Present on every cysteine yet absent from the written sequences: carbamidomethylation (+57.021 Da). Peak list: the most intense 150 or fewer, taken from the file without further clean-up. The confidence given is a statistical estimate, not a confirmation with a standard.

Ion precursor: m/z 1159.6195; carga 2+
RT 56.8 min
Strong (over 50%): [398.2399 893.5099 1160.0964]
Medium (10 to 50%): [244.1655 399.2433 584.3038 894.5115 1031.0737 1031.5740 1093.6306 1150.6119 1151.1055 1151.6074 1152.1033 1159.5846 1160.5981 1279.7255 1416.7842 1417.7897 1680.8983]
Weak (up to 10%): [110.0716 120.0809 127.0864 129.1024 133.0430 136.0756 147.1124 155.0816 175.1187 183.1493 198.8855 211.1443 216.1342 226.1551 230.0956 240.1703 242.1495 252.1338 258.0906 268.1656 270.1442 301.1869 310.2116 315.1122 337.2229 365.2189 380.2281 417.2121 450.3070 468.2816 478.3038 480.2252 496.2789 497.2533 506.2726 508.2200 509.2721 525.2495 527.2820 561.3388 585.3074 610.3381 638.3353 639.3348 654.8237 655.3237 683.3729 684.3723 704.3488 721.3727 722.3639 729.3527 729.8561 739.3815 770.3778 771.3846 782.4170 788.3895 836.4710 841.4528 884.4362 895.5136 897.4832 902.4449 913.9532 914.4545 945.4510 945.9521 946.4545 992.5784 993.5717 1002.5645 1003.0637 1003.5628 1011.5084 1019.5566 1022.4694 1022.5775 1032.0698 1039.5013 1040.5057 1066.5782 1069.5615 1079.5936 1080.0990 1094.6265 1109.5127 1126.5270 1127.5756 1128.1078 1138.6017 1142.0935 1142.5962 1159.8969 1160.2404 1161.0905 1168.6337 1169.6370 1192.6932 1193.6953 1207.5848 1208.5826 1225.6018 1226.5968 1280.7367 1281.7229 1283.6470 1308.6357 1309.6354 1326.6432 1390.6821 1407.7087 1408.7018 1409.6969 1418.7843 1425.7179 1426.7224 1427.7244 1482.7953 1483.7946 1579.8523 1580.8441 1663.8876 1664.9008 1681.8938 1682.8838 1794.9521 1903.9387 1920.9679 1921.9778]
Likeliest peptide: CPGPIITYHSVTVPLVGEPGPK - 99%
Modified residues: only the fixed ones
Calculated monoisotopic mass: 2317.2140 Da
Species: Homo sapiens
Peak assignments: y4 (398.2399), y9 (893.5099), y9 isotope (894.5115), prec-17^2 isotope (1151.6074), prec-17^2 (1151.1055), y14 (1416.7842), y6 (584.3038), y20^2 isotope (1031.5740), y13 (1279.7255), y2 (244.1655), y4 isotope (399.2433), y14 isotope (1417.7897), y11 (1093.6306), prec-18^2 (1150.6119), y16 (1680.8983), prec-17^2 2nd isotope (1152.1033), y20^2 (1031.0737), b13 (1425.7179), y3 (301.1869), y13 isotope (1280.7367), internal-PGPI (365.2189), b5 (525.2495), y1-18 (129.1024), y11 isotope (1094.6265), b13-18 isotope (1408.7018), y16 isotope (1681.8938), y12 (1192.6932), y7 (683.3729), b13 isotope (1426.7224), a5 (497.2533), internal-PG (155.0816), b13-18 (1407.7087), a6 (610.3381), b6 (638.3353), y2-18 (226.1551), y15 isotope (1580.8441), b3 (315.1122), y15 (1579.8523), b9 (1039.5013), internal-PGPII (478.3038), y10 (992.5784), y20^2 2nd isotope (1032.0698), y12 isotope (1193.6953), H immonium (110.0716), y21^2 isotope (1080.0990), y6 isotope (585.3074), y19^2 (1002.5645), internal-PI-28 (183.1493), b10 (1126.5270), y19^2 isotope (1003.0637), internal-PI (211.1443), b11 (1225.6018), b8 (902.4449), internal-GPI (268.1656), internal-PLVGE (496.2789), y5-18 (509.2721), b9 isotope (1040.5057), y4-18 (380.2281), b7-18 (721.3727), b7 (739.3815), Y immonium (136.0756), y5 (527.2820), y9 2nd isotope (895.5136), y21^2 (1079.5936), b13-18 2nd isotope (1409.6969), y1 (147.1124), b12 (1326.6432), a1 (133.0430), b12-18 isotope (1309.6354), b11 isotope (1226.5968), y7 isotope (684.3723), internal-VPL (310.2116), y14 2nd isotope (1418.7843), b6 isotope (639.3348), b11-18 isotope (1208.5826), b12-18^2 (654.8237), y16 2nd isotope (1682.8838), y19^2 2nd isotope (1003.5628), internal-PGP (252.1338), b11-18 (1207.5848), a2 (230.0956), b8-18 (884.4362), b12-18 (1308.6357), b13 2nd isotope (1427.7244), a9 (1011.5084), internal-PG-28 (127.0864), b2 (258.0906), b12-18^2 isotope (655.3237)

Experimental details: In terms of species, the sample is from Homo sapiens. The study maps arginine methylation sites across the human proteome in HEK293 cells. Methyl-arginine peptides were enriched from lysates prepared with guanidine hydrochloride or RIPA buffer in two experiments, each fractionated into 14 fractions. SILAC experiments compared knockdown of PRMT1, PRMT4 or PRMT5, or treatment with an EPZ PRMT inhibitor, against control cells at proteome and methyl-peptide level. Sample conditions: strain: HEK293; material: cells; extract: total proteome; method: SILAC labelling; fraction: 12. The protease here was trypsin. Ion dissociation was performed by HCD.